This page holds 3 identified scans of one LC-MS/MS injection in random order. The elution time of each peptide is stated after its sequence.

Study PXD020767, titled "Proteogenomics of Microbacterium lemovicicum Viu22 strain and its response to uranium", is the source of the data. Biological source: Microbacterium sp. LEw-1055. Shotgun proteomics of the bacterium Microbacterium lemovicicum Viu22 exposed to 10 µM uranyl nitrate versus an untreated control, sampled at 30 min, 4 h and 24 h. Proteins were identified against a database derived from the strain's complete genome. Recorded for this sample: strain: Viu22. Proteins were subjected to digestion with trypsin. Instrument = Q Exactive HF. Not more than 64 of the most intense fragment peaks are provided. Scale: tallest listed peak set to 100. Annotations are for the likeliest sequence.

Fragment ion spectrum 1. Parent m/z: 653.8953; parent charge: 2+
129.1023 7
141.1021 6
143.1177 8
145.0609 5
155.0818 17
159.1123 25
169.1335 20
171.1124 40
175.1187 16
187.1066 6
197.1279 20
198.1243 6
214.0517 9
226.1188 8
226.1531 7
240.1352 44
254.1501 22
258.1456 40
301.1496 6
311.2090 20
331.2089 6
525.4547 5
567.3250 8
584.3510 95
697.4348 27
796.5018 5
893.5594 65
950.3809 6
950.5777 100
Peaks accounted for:
| m/z | ion |
|---|---|
| 175.1187 | y1 |
| 331.2089 | y3 |
| 584.3510 | y6 |
| 697.4348 | y7 |
| 796.5018 | y8 |
| 893.5594 | y9 |
| 950.5777 | y10 |
| 171.1124 | b2 |
| 258.1456 | b3 |
| 567.3250 | y6-NH3 |
| 240.1352 | b3-H2O |
| 143.1177 | a2 |
| 145.0609 | internal GS |
| 155.0818 | internal GP |
| 159.1123 | internal SV-CO |
| 169.1335 | internal PV-CO |
| 187.1066 | internal SV |
| 197.1279 | internal PV |
| 254.1501 | internal VGP |
| 301.1496 | internal GSVG |
Likeliest peptide: IGSVGPVLPGVGVR (0.99)
Recorded at 70.6 min

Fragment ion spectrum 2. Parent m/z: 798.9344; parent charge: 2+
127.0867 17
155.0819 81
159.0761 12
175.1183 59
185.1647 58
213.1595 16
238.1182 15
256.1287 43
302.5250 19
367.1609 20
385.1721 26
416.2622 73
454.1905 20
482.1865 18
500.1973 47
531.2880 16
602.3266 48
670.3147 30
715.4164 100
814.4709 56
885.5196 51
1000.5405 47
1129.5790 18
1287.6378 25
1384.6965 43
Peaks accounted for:
| m/z | ion |
|---|---|
| 175.1183 | y1 |
| 416.2622 | y3 |
| 531.2880 | y4 |
| 602.3266 | y5 |
| 715.4164 | y6 |
| 814.4709 | y7 |
| 885.5196 | y8 |
| 1000.5405 | y9 |
| 1129.5790 | y10 |
| 1287.6378 | y12 |
| 1384.6965 | y13 |
| 213.1595 | b2 |
| 185.1647 | a2 |
| 127.0867 | internal PG-CO |
| 155.0819 | internal PG |
| 159.0761 | internal GT |
| 238.1182 | internal PGT-H2O |
| 256.1287 | internal PGT |
| 385.1721 | internal PGTE |
| 500.1973 | internal PGTED |
Likeliest peptide: VLPGTEDAVLADIQR (0.99)
Recorded at 78.5 min

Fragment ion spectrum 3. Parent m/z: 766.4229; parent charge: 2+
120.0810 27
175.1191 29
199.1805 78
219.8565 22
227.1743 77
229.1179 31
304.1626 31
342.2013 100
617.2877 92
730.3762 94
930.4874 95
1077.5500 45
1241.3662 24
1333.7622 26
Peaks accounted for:
| m/z | ion |
|---|---|
| 175.1191 | y1 |
| 304.1626 | y2 |
| 617.2877 | y5 |
| 730.3762 | y6 |
| 930.4874 | y8 |
| 1077.5500 | y9 |
| 227.1743 | b2 |
| 342.2013 | b3 |
| 199.1805 | a2 |
| 229.1179 | internal LD |
| 120.0810 | imm(F) |
Likeliest peptide: LLDLFSILPSEER (0.99)
Recorded at 118.9 min